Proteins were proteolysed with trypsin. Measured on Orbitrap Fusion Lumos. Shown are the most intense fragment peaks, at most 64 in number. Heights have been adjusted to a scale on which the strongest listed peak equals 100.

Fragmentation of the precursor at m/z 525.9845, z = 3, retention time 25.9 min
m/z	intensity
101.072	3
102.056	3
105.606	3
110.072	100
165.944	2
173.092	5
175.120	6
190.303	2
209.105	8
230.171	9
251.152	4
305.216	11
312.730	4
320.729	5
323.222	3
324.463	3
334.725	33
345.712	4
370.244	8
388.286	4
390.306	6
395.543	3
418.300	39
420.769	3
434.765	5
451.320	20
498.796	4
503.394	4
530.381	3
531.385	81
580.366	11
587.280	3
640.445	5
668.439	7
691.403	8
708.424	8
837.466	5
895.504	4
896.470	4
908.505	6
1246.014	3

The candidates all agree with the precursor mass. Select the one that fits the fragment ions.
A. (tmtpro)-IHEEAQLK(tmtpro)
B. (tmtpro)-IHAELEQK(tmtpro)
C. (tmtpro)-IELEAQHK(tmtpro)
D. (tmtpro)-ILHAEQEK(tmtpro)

Choice D, (tmtpro)-ILHAEQEK(tmtpro). The b and y ions that match come to 2 for A, 4 for B, 2 for C and 12 for D.

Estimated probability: 99%
Fragment assignments: 451.320 is y1, 580.366 is y2, 708.424 is y3, 837.466 is y4, 908.505 is y5, 418.300 is b1, 531.385 is b2, 668.439 is b3, 334.725 is b3 2+, 370.244 is b4 2+, 434.765 is b5 2+, 498.796 is b6 2+, 691.403 is y3-NH3, 345.712 is y3-H2O 2+, 390.306 is a1, 503.394 is a2, 640.445 is a3, 209.105 is int HA, 251.152 is int LH, 101.072 is imm Q, 102.056 is imm E, 110.072 is imm H, 305.216 is cleaved tag